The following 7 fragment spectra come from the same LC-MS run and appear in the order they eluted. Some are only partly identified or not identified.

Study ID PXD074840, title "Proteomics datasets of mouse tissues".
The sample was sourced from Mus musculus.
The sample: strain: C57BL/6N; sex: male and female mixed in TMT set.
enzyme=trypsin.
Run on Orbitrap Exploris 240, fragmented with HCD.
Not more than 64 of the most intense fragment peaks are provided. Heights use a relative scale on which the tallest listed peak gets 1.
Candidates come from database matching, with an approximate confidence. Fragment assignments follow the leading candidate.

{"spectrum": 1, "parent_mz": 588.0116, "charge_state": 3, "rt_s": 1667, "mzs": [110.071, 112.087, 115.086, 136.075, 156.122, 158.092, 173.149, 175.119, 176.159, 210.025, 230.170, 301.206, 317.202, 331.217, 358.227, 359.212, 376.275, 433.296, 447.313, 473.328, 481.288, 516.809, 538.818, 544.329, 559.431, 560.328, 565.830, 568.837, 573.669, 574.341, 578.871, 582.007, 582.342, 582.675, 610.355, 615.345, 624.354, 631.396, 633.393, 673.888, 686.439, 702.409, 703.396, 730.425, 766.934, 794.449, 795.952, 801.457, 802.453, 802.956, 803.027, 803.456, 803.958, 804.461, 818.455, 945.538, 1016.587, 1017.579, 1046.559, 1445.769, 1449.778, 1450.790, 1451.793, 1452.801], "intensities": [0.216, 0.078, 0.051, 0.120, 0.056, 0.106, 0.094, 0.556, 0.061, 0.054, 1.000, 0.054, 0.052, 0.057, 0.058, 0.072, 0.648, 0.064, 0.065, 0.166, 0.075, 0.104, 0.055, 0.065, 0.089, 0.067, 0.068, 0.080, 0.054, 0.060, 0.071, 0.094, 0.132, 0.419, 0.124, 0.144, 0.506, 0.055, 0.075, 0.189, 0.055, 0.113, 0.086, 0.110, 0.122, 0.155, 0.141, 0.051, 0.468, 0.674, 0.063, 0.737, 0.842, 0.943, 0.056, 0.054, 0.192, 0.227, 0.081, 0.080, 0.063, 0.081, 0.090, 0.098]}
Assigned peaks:
175.119 y1
730.425 y6
801.457 y7
1046.559 y10
702.409 y11²⁺
359.212 b1
481.288 b5²⁺
516.809 b6²⁺
560.328 b7²⁺
624.354 b8²⁺
673.888 b9²⁺
794.449 b11²⁺
158.092 y1-NH3
615.345 b8-H2O²⁺
331.217 a1
582.007 prec-H2O³⁺
582.342 prec-NH3³⁺
112.087 immonium R-NH3
230.170 whole tag
Best candidate: (+229.16)-EK(+229.16)GSTASQVLQR, secure
Modifications: a TMT 6/10/11-plex tag on the N-terminus and a TMT 6/10/11-plex tag on K2
Calculated monoisotopic mass: 1761.0150 Da
Source protein: Solute carrier family 25 member 3 (Slc25a3, Q8VEM8)

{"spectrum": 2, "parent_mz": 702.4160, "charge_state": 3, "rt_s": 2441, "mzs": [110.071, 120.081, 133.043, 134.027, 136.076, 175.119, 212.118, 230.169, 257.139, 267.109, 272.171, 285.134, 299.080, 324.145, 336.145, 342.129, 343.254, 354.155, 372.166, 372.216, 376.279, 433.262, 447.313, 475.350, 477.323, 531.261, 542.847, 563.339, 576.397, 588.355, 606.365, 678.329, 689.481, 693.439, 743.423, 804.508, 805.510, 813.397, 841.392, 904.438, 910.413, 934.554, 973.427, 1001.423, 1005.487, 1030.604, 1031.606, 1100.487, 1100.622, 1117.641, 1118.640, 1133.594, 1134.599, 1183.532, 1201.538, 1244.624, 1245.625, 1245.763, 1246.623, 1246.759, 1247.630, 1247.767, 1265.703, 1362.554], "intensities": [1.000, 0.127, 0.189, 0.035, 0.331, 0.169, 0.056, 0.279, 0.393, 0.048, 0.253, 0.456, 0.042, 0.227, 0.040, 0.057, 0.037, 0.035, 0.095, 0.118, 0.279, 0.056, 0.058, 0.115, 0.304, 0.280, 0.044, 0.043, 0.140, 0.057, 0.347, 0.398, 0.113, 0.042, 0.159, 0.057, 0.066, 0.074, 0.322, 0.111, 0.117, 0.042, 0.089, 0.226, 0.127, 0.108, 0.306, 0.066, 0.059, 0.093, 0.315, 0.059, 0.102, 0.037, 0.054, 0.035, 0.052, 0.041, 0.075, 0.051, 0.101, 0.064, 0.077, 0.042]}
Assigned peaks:
376.279 y1
447.313 y2
542.847 b7²⁺
133.043 immonium C(cam)
230.169 whole tag
Best candidate: (+229.16)-K(+229.16)QLAAGGVSDC(+57.02)LAK(+229.16), uncertain

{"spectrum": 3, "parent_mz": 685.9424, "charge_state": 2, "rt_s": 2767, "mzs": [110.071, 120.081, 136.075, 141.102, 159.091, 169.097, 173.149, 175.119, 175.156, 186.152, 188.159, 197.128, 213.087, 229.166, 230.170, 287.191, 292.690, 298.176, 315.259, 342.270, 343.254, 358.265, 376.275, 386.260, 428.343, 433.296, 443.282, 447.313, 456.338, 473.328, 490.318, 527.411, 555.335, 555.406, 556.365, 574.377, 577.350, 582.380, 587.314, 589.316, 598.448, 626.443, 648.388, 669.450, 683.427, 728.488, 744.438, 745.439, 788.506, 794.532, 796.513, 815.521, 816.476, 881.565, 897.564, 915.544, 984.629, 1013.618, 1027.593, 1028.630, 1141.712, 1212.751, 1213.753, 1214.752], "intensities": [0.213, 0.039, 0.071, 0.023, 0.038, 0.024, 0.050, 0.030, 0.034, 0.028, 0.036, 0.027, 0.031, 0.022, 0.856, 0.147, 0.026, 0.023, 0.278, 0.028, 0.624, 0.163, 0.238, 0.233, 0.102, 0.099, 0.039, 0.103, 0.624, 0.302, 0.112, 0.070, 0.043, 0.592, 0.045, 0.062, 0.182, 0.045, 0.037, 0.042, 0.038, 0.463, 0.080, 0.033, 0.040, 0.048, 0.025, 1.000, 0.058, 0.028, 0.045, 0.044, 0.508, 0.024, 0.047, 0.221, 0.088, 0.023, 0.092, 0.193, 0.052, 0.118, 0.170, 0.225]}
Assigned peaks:
376.275 y1
433.296 y2
490.318 y3
577.350 y4
648.388 y5
745.439 y6
816.476 y7
915.544 y8
1028.630 y9
343.254 b1
456.338 b2
555.406 b3
626.443 b4
794.532 b6
881.565 b7
358.265 y1-H2O
315.259 a1
428.343 a2
527.411 a3
598.448 a4
141.102 int AP-CO
169.097 int AP
230.170 whole tag
Best candidate: (+229.16)-LLVAPASGGK(+229.16), secure
Modifications: a TMT 6/10/11-plex tag on the N-terminus and a TMT 6/10/11-plex tag on K10
Calculated monoisotopic mass: 1369.8699 Da
Source protein: Collagen alpha-1(XIV) chain (Col14a1, Q80X19)

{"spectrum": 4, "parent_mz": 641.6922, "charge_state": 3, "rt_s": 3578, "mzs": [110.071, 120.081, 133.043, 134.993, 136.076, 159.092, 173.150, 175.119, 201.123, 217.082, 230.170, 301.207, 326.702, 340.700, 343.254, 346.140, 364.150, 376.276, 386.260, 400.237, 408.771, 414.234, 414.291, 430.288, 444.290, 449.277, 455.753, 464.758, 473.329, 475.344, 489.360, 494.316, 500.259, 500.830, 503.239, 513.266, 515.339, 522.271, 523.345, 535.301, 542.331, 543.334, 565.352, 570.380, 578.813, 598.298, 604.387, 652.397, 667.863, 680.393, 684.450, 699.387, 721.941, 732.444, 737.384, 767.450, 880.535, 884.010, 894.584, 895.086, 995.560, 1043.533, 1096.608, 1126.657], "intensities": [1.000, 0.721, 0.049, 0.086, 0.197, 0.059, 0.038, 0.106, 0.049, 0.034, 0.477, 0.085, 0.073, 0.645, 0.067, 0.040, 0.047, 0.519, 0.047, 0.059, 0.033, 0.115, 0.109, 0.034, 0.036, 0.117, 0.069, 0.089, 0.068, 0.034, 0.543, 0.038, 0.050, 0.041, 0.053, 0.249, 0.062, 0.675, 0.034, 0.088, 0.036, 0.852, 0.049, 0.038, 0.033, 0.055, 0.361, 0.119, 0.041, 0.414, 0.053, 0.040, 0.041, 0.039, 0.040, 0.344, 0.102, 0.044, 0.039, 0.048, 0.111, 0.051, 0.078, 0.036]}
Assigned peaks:
376.276 y1
489.360 y2
604.387 y3
767.450 y4
880.535 y5
995.560 y6
1096.608 y7
301.207 b1
414.291 b2
543.334 b3
680.393 b4
340.700 b4²⁺
414.234 b5²⁺
464.758 b6²⁺
1043.533 b7
522.271 b7²⁺
578.813 b8²⁺
455.753 b6-H2O²⁺
513.266 b7-H2O²⁺
515.339 a3
652.397 a4
217.082 int TD
346.140 int FTD-H2O
364.150 int FTD
110.071 immonium H
120.081 immonium F
136.076 immonium Y
230.170 whole tag
Best candidate: (+229.16)-ALEHFTDLYDIK(+229.16), secure
Modifications: a TMT 6/10/11-plex tag on the N-terminus and a TMT 6/10/11-plex tag on K12
Calculated monoisotopic mass: 1922.0555 Da

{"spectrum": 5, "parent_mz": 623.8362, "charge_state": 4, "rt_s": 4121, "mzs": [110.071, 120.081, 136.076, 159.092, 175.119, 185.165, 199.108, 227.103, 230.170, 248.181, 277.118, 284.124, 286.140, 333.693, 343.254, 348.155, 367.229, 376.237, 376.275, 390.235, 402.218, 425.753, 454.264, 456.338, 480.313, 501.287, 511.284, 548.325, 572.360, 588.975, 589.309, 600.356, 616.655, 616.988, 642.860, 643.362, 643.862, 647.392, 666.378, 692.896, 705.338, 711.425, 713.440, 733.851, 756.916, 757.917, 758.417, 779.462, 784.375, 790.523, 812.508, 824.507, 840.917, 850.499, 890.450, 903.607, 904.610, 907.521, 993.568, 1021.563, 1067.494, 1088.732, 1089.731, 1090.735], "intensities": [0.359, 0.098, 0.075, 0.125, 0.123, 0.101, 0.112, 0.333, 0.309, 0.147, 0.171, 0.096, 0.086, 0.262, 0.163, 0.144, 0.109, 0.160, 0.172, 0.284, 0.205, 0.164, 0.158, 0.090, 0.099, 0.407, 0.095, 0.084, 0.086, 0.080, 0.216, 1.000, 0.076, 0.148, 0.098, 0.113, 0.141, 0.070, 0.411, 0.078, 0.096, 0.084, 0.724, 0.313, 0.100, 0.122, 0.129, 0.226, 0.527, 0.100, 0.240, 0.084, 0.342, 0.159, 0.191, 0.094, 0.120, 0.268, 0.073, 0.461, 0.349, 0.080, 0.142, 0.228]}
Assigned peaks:
175.119 y1
1067.494 y10
705.338 y12²⁺
733.851 y13²⁺
784.375 y14²⁺
840.917 y15²⁺
890.450 y16²⁺
402.218 b2
501.287 b3
600.356 b4
713.440 b5
812.508 b6
572.360 a4
120.081 immonium F
159.092 immonium W
230.170 whole tag
Best candidate: (+229.16)-GDVVIVLTGWRPGSGFTNTMR, secure
Modifications: a TMT 6/10/11-plex tag on the N-terminus
Calculated monoisotopic mass: 2491.3209 Da
Source protein: Pyruvate kinase PKM (Pkm, P52480)

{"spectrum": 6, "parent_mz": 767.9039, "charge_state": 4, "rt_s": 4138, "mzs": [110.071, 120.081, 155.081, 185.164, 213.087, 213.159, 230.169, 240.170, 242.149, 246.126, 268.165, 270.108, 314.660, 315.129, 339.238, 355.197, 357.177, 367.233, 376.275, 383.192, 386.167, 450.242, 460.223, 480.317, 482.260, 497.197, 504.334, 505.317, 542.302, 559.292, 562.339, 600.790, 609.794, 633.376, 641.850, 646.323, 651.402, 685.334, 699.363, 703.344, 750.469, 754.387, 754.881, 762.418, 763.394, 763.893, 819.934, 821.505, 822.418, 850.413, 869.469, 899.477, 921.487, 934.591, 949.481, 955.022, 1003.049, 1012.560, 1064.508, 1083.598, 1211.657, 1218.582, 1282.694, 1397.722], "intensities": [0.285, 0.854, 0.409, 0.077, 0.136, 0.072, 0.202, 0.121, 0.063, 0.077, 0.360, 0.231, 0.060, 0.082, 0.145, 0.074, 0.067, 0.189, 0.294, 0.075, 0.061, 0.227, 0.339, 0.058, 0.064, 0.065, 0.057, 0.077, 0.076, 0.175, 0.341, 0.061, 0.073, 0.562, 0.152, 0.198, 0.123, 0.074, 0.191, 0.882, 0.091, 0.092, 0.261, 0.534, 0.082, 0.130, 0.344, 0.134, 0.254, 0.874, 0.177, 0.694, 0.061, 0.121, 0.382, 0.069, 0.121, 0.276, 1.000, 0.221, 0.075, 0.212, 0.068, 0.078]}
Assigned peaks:
376.275 y1
505.317 y2
562.339 y3
633.376 y4
762.418 y5
899.477 y6
450.242 y6²⁺
1012.560 y7
1083.598 y8
542.302 y8²⁺
1211.657 y9
1282.694 y10
641.850 y10²⁺
1397.722 y11
699.363 y11²⁺
763.394 y12²⁺
819.934 y13²⁺
869.469 y14²⁺
1003.049 y17²⁺
460.223 b2
559.292 b3
646.323 b4
703.344 b5
850.413 b6
949.481 b7
1064.508 b8
1218.582 b10
754.387 y12-H2O²⁺
754.881 y12-NH3²⁺
685.334 b5-H2O
822.418 a6
921.487 a7
155.081 int PG
185.164 int LV-CO
213.087 int DP
213.159 int LV
242.149 int LQ
268.165 int PGL
270.108 int DPG
315.129 int QDA
357.177 int LQD
367.233 int PGLV
383.192 int DPGL
386.167 int DAQA
480.317 int PGLVL
110.071 immonium H
120.081 immonium F
230.169 whole tag
763.893 y12²⁺ 13C
Best candidate: (+229.16)-DDVSGFVDPGLVLQDAQALHEAGEK(+229.16), secure
Modifications: a TMT 6/10/11-plex tag on the N-terminus and a TMT 6/10/11-plex tag on K25
Calculated monoisotopic mass: 3067.5868 Da
Source protein: Annexin A8 (Anxa8, O35640)

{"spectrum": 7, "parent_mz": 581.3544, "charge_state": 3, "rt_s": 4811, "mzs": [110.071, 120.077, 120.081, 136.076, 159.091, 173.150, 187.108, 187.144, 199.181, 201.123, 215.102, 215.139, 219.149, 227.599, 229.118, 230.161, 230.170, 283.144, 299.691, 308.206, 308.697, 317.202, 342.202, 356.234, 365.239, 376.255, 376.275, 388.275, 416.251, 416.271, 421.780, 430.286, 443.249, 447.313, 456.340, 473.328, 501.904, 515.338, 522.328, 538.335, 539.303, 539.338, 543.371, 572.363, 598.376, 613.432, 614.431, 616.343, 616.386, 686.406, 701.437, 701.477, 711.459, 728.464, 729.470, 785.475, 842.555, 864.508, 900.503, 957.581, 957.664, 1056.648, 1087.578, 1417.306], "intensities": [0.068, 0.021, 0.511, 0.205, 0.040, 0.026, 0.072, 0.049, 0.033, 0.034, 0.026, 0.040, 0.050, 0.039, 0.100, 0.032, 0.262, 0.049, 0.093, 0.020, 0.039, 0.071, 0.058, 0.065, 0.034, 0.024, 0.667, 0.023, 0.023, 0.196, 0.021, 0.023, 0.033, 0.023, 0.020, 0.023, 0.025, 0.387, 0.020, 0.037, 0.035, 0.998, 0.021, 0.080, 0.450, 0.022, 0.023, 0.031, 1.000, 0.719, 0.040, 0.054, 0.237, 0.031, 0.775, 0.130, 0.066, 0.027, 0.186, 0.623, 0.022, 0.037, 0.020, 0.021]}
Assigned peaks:
376.275 y1
539.338 y2
686.406 y3
785.475 y4
900.503 y5
317.202 b1
416.271 b2
515.338 b3
616.386 b4
729.470 b5
842.555 b6
957.581 b7
1056.648 b8
598.376 b4-H2O
711.459 b5-H2O
388.275 a2
701.477 a5
187.108 int DV-CO
187.144 int TI-CO
201.123 int VT
215.102 int DV
215.139 int TI
229.118 int ID
342.202 int IID
443.249 int TIID
120.081 immonium F
136.076 immonium Y
230.170 whole tag
Best candidate: (+229.16)-SVVTIIDVFYK(+229.16), secure
Modifications: a TMT 6/10/11-plex tag on the N-terminus and a TMT 6/10/11-plex tag on K11
Calculated monoisotopic mass: 1741.0432 Da
Source protein: Filaggrin-2 (Flg2, Q2VIS4)